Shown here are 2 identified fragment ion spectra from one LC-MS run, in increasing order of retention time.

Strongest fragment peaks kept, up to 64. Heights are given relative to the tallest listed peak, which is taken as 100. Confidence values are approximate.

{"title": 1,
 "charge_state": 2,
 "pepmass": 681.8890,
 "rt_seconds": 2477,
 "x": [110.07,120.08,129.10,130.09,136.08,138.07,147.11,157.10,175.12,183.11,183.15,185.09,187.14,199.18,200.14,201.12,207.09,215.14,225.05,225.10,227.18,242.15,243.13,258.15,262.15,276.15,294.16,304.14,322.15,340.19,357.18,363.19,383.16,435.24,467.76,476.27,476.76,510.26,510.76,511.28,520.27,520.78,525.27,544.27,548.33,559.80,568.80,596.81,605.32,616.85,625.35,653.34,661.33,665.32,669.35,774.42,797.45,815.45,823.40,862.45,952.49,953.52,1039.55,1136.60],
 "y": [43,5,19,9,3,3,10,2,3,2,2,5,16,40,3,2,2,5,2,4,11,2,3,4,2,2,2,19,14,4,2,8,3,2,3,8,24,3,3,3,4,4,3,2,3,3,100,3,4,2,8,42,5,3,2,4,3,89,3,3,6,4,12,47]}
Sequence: LLPSHPLELSEK, 99%
Protein: Proteasome maturation protein (POMP, Q9Y244)
Fragment annotation: 147.11: y1 +K | 276.15: y2 +E | 363.19: y3 +S | 476.27: y4 +L | 605.32: y5 +E | 815.45: y7 +PL | 476.76: y8^2+ +H | 1039.55: y9 +S | 1136.60: y10 +P | 568.80: y10^2+ | 625.35: y11^2+ +L | 227.18: b2 +LL | 548.33: b5 +PSH | 129.10: y1-H2O | 130.09: y1-NH3 | 258.15: y2-H2O | 797.45: y7-H2O | 467.76: y8-H2O^2+ | 511.28: y9-H2O^2+ | 559.80: y10-H2O^2+ | 199.18: a2 | 157.10: internal PS-CO | 183.11: internal LS-H2O | 185.09: internal PS | 201.12: internal LS | 207.09: internal SH-H2O | 215.14: internal LE-CO | 225.10: internal SH | 243.13: internal LE | 304.14: internal PSH-H2O | 322.15: internal PSH | 340.19: internal PLE | 435.24: internal LPSH | 661.33: internal PSHPLE | 110.07: H immonium

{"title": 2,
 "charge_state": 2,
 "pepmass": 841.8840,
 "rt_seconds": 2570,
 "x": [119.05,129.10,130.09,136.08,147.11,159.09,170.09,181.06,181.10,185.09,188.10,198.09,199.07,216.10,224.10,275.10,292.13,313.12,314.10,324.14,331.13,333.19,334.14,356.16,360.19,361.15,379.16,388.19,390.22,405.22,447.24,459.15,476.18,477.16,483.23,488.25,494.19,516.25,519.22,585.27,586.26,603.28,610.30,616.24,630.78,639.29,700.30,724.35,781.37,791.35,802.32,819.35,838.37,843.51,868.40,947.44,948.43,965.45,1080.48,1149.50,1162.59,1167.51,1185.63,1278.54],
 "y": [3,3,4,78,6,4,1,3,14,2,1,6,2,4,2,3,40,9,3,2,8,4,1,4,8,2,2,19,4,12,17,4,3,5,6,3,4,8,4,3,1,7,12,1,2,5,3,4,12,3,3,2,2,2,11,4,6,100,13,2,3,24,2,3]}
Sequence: (-17.03)-QLYQSDPSGNYGGWK, 99%
Protein: Proteasome subunit alpha type-4 (PSMA4, P25789)
Fragment annotation: 147.11: y1 +K | 333.19: y2 +W | 390.22: y3 +G | 447.24: y4 +G | 610.30: y5 +Y | 724.35: y6 +N | 781.37: y7 +G | 868.40: y8 +S | 965.45: y9 +P | 483.23: y9^2+ | 1080.48: y10 +D | 1167.51: y11 +S | 388.19: b3 +(-17.03)-QLY | 516.25: b4 +Q | 603.28: b5 +S | 129.10: y1-H2O | 130.09: y1-NH3 | 947.44: y9-H2O | 948.43: y9-NH3 | 1149.50: y11-H2O | 1278.54: y12-NH3 | 639.29: y12-H2O^2+ | 585.27: b5-H2O | 586.26: b5-NH3 | 700.30: b6-H2O | 360.19: a3 | 488.25: a4 | 185.09: internal PS | 188.10: internal QS-CO | 198.09: internal QS-H2O | 216.10: internal QS | 292.13: internal YQ | 313.12: internal QSD-H2O | 331.13: internal QSD | 356.16: internal PSGN | 361.15: internal YQS-H2O | 379.16: internal YQS | 405.22: internal LYQ | 494.19: internal YQSD | 519.22: internal PSGNY | 136.08: Y immonium | 159.09: W immonium

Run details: The material is from Homo sapiens. The technique used to fragment the peptides was HCD.